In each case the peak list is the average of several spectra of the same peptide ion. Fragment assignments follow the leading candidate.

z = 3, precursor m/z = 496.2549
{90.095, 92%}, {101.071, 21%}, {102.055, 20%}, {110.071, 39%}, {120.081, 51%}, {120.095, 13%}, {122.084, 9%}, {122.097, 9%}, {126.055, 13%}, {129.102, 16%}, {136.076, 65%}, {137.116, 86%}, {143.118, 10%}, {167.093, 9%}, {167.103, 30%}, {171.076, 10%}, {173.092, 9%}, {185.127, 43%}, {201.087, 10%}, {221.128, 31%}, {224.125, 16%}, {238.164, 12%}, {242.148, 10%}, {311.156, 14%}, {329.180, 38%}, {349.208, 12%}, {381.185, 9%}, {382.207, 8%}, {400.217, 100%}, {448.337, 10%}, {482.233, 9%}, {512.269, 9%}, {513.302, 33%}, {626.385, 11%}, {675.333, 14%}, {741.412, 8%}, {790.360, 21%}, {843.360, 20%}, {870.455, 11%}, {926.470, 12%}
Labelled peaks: y1 (185.127) | y2 (242.148) | y3 (329.180) | y4 (400.217) | y5 (513.302) | y6 (626.385) | y7 (741.412) | y8 (870.455) | y4-H2O (382.207) | b7-H2O (843.360) | a1 (102.055) | int. K(+8)ED (381.185) | int. TK(+8)ED (482.233) | immonium Y (136.076)
Shortlist:
* ESYTK(+8)EDLLASGR(+10) | very high, 99%
Formula: C50[13C]12H101N11[15N]6O24
Calculated mass: 1485.7430 Da
Explained intensity: 40%
From protein: 3-hydroxydecanoyl-[acyl-carrier-protein] dehydratase (fabA, P0A6Q3)
Residues: 6-18
Stretches of unproven order: E1-K5

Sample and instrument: Sample: Escherichia coli. The technique used to fragment the peptides was HCD.